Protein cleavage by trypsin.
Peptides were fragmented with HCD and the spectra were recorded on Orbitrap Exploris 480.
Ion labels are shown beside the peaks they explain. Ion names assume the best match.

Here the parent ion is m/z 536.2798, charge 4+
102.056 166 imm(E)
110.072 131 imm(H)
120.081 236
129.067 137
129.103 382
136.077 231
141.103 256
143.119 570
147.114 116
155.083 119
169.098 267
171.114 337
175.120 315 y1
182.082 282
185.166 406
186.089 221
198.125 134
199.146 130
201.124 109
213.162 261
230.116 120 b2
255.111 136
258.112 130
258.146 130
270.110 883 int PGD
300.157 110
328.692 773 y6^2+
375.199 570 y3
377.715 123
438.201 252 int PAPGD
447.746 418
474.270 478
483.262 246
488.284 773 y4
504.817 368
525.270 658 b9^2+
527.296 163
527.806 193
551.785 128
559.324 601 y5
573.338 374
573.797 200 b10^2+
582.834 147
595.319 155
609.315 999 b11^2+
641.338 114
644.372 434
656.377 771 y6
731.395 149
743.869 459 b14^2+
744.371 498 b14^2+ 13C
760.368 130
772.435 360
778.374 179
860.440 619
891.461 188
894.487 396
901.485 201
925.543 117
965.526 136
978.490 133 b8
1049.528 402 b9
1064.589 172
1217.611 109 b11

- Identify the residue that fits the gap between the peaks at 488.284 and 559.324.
  Observed 71.040, residue mass 71.037, matched to alanine (A).

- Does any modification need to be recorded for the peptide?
  Modifications to report: none.

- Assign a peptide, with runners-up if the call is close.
  TQAHRPTWAPAPGDPALAER
Confidence: 99%
Further peaks fit a co-eluting peptide: GLEQAVVAER (2+, m/z 536.30): 171.114 (b2), 300.157 (b3), 474.270 (y4), 573.338 (y5), 644.372 (y6), 772.435 (y7)